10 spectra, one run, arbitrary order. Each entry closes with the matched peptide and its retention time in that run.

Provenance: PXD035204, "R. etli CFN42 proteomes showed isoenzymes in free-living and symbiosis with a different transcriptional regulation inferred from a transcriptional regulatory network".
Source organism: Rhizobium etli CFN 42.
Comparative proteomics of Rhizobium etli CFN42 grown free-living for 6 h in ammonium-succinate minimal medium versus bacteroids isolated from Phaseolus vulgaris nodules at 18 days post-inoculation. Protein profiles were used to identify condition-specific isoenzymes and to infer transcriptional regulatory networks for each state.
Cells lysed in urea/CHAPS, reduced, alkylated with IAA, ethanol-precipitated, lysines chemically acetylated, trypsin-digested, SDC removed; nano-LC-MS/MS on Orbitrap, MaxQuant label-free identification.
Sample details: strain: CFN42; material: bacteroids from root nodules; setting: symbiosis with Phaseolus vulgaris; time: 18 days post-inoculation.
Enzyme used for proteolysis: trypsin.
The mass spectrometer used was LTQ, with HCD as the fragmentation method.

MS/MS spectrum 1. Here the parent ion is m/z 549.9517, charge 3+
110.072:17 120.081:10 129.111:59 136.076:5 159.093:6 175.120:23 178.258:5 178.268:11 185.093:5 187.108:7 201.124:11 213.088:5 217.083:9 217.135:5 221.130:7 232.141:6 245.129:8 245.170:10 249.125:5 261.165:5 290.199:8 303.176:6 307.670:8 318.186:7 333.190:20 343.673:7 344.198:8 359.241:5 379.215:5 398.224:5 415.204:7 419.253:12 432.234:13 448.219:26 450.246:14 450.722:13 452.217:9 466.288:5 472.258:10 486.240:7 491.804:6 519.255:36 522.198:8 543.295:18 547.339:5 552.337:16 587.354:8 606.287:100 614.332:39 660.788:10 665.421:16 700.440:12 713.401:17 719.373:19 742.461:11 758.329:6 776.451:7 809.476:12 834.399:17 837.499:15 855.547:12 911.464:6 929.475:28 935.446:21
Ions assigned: y1 175.120, y3 333.190, y4 448.219, y5 519.255, y6 606.287, y7 719.373, y8 834.399, y9 935.446, b2 245.129, b3 344.198, b4 472.258, b5 543.295, b6 614.332, b7 713.401, b9 929.475, b9-H2O 911.464, a2 217.135, int(VT) 201.124, int(TD) 217.083, Imm-F 120.081
Peptide matches:
1) PFVQAAVTDISADASR (confidence 0.99)
tR = 124.0 min

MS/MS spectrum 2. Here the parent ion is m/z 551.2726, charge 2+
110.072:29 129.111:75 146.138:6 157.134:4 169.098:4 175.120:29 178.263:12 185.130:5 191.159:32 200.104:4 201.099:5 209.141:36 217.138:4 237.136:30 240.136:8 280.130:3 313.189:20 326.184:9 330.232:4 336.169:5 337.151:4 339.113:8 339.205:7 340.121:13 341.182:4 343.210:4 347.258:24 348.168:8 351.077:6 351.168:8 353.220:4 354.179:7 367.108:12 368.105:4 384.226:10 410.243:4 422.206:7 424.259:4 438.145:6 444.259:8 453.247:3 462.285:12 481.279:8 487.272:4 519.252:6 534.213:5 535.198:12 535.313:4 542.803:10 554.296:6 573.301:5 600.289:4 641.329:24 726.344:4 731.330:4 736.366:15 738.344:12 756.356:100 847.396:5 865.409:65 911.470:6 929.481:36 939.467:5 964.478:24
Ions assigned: y1 175.120, y3 343.210, y4 444.259, y5 573.301, y6 736.366, y7 865.409, y8 964.478, b2 237.136, y3-NH3 326.184, y7-H2O 847.396, b3-H2O 348.168, a2 209.141, Imm-H 110.072
Peptide matches:
1) HVEYETPAR (confidence 0.99)
tR = 33.6 min

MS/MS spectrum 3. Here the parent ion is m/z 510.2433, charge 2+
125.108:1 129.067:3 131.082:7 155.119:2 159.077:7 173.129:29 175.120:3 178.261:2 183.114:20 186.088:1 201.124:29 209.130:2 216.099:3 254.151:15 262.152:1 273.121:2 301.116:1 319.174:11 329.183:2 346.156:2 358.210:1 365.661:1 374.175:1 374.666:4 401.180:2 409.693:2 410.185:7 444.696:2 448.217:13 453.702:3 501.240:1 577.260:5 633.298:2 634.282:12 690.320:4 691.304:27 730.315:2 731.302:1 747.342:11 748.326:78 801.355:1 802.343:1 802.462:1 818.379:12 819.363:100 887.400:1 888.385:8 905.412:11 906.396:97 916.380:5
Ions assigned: y1 175.120, y2 262.152, y3 319.174, y4 448.217, y5 577.260, y6 634.282, y7 691.304, y7++ 346.156, y8 748.326, y8++ 374.666, y9 819.363, y9++ 410.185, y10 906.396, y10++ 453.702, b2 201.124, b4 329.183, y8-H2O 730.315, y8-NH3 731.302, y8-H2O++ 365.661, y9-H2O 801.355, y9-NH3 802.343, y9-H2O++ 401.180, y10-H2O 888.385, y10-H2O++ 444.696, b2-H2O 183.114, b3-H2O 254.151, a2 173.129, prec-H2O++ 501.240, int(AG) 129.067, int(SA-CO) 131.082, int(SA) 159.077, int(AGG) 186.088, int(SAG) 216.099, int(SAGG) 273.121, int(GGGQ(+0.98)) 301.116
Peptide matches:
1) ISAGGGQ(+0.98)EGSR (confidence 0.99)
tR = 27.8 min

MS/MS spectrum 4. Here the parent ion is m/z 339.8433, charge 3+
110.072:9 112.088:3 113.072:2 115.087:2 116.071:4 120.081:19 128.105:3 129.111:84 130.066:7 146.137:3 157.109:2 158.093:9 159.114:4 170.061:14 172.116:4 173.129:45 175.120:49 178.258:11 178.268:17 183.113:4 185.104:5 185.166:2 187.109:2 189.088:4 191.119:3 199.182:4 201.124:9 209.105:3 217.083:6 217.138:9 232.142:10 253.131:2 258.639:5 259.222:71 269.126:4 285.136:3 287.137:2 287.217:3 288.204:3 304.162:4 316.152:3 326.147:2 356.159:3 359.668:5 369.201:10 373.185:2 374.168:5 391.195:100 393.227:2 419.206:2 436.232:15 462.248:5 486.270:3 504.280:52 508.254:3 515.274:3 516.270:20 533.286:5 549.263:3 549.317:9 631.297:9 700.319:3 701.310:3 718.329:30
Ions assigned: y1 175.120, y2 232.142, y3 369.201, y3++ 185.104, y4 516.270, y4++ 258.639, y5 631.297, y5++ 316.152, y6 718.329, y6++ 359.668, b2 187.109, y1-H2O 157.109, y1-NH3 158.093, y6-H2O 700.319, y6-NH3 701.310, a2 159.114, Imm-H 110.072, Imm-R-NH3 112.088, Imm-F 120.081
Peptide matches:
1) VSLSDFHGR (confidence 0.99)
tR = 59.3 min

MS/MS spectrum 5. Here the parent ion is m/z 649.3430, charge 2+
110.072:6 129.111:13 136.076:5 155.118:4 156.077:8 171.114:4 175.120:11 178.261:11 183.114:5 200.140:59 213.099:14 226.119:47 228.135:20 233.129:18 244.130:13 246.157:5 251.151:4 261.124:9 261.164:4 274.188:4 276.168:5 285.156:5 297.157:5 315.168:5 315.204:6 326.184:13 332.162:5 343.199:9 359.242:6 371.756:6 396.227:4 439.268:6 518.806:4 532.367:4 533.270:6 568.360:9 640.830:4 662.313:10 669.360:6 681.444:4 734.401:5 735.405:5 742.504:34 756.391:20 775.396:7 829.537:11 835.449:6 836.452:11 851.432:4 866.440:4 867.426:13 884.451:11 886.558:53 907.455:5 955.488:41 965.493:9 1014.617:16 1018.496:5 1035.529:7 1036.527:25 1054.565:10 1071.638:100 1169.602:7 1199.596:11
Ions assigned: y1 156.077, y2 213.099, y3 326.184, y4 439.268, y6 669.360, y7 756.391, y8 884.451, y9 955.488, y10 1054.565, b3 244.130, b4 343.199, y8-H2O 866.440, y8-NH3 867.426, b3-H2O 226.119, b5-H2O 396.227, a4 315.204, prec-NH3++ 640.830, Imm-H 110.072
Peptide matches:
1) GSVVAQSTEILGH (confidence 0.99)
tR = 95.6 min

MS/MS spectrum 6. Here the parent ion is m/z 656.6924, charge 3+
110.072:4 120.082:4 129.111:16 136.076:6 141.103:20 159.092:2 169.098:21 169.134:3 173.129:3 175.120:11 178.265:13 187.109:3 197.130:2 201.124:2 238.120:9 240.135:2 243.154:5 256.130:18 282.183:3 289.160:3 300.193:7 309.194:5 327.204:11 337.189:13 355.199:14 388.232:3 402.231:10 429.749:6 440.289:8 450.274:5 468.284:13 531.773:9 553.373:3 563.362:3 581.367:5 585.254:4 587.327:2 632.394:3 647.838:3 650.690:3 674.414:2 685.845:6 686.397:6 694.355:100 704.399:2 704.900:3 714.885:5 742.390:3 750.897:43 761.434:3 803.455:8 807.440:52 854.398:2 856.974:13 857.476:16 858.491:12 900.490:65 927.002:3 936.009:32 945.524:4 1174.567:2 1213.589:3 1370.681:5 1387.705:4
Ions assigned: y1 175.120, y5 674.414, y6 803.455, y6++ 402.231, y9++ 531.773, y12 1387.705, y12++ 694.355, y13++ 750.897, y14++ 807.440, y15++ 856.974, y16++ 900.490, y17++ 936.009, b2 169.098, b3 256.130, b4 355.199, b5 468.284, b6 581.367, y12-NH3 1370.681, y12-NH3++ 685.845, y13-NH3++ 742.390, y17-H2O++ 927.002, b3-H2O 238.120, b4-H2O 337.189, b5-H2O 450.274, b6-H2O 563.362, a2 141.103, a4 327.204, a5 440.289, a6 553.373, prec-H2O+++ 650.690, int(PV-CO) 169.134, int(SV) 187.109, int(PV) 197.130, int(SVL-H2O) 282.183, int(SVL) 300.193, int(PVEGSD) 585.254, Imm-F 120.082, y15++ M+1 857.476
Peptide matches:
1) PASVLLPVEGSDERFPVR (confidence 0.99)
tR = 125.9 min

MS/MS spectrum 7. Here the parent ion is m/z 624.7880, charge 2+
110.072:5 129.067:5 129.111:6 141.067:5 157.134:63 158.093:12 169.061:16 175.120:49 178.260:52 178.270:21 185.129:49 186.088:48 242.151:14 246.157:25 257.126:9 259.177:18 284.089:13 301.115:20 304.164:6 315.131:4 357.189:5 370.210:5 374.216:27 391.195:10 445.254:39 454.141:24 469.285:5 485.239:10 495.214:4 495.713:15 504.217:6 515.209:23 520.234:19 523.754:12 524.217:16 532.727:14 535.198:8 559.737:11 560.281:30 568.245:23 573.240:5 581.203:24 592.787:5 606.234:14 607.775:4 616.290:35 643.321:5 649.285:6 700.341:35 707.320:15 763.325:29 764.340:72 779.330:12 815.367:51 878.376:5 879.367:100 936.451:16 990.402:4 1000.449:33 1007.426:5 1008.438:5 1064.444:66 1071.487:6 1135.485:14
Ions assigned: y1 175.120, y2 246.157, y3 374.216, y4 445.254, y5 560.281, y6 707.320, y7 764.340, y8 879.367, y9 1007.426, y9++ 504.217, y10 1064.444, y10++ 532.727, y11 1135.485, y11++ 568.245, b2 185.129, b3 242.151, b4 370.210, b5 485.239, y1-NH3 158.093, y3-NH3 357.189, y6-CH4SO 643.321, y7-CH4SO 700.341, y8-CH4SO 815.367, y9-NH3 990.402, y9-H2O++ 495.214, y10-CH4SO 1000.449, y10-NH3++ 524.217, y11-CH4SO 1071.487, y11-NH3++ 559.737, a2 157.134, prec-CH4SO++ 592.787, int(AG) 129.067, int(GQ) 186.088, int(AGQ) 257.126, int(GQN(+0.98)) 301.115, int(DAQ) 315.131, y9 M+1 1008.438
Peptide matches:
1) LAGQN(+0.98)GM(+15.99)DAQAR (confidence 0.99)
tR = 29.6 min

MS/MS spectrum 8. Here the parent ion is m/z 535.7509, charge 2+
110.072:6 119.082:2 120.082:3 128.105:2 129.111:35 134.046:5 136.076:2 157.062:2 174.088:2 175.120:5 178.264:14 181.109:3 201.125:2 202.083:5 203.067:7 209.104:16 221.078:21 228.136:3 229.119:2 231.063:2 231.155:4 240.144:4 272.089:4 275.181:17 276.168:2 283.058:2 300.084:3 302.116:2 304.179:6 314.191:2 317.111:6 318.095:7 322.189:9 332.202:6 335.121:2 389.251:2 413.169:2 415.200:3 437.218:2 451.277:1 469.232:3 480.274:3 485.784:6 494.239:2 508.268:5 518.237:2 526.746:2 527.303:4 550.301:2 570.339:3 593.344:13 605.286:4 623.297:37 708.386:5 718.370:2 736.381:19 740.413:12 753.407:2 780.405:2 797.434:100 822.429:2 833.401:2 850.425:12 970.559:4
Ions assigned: y1 134.046, y2 221.078, y3 335.121, b2 209.104, b3 322.189, b4 508.268, b5 623.297, b6 736.381, b7 850.425, b8++ 469.232, y2-H2O 203.067, y3-H2O 317.111, y3-NH3 318.095, b3-H2O 304.179, b5-H2O 605.286, b6-H2O 718.370, b7-NH3 833.401, a2 181.109, a4 480.274, a6 708.386, a7 822.429, prec-H2O++ 526.746, int(LWD) 415.200, Imm-H 110.072
Peptide matches:
1) HALWDLNSD (confidence 0.99)
tR = 118.9 min

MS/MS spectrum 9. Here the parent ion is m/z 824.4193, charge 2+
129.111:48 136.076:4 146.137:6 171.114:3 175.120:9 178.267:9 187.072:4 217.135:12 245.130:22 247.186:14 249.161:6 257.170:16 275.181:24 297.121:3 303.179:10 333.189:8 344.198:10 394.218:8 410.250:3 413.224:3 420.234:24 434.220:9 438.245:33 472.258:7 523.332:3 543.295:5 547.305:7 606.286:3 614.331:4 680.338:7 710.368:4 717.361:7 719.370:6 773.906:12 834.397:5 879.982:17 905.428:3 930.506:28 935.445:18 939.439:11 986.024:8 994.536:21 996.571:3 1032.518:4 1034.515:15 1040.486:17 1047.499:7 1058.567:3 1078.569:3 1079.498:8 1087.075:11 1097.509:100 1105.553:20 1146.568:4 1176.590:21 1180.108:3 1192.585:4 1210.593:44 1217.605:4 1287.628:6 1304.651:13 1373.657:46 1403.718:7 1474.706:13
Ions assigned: y1 175.120, y3 333.189, y6 606.286, y7 719.370, y8 834.397, y9 935.445, y10 1034.515, y11 1105.553, y12 1176.590, y13 1304.651, y14 1403.718, b2 245.130, b3 344.198, b4 472.258, b5 543.295, b6 614.331, y13-NH3 1287.628, a2 217.135
Peptide matches:
1) PFVQAAVTDISADASR (confidence 0.90)
tR = 123.1 min

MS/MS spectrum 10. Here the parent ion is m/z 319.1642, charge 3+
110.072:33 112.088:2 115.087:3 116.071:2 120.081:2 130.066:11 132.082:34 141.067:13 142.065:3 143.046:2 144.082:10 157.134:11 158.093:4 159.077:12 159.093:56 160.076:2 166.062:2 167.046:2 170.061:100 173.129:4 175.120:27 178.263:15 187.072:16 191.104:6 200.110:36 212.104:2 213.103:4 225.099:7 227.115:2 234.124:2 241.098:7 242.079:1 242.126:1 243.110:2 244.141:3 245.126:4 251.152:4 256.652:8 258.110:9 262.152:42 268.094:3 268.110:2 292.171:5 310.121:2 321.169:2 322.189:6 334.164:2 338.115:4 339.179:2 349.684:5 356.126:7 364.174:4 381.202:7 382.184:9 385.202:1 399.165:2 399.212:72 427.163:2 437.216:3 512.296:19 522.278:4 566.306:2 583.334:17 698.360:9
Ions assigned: y1 175.120, y2 262.152, y3 399.212, y3++ 200.110, y4 512.296, y4++ 256.652, y5 583.334, y5++ 292.171, y6 698.360, y6++ 349.684, y7++ 385.202, y1-NH3 158.093, y2-H2O 244.141, y2-NH3 245.126, y3-H2O 381.202, y3-NH3 382.184, y3-H2O++ 191.104, y5-NH3 566.306, int(AD-CO) 159.077, int(AD) 187.072, int(HS) 225.099, int(IH) 251.152, int(ADA) 258.110, int(AIH) 322.189, int(DAIH) 437.216, Imm-H 110.072, Imm-R-NH3 112.088, Imm-W 159.093
Peptide matches:
1) WADAIHSR (confidence 0.99)
tR = 40.0 min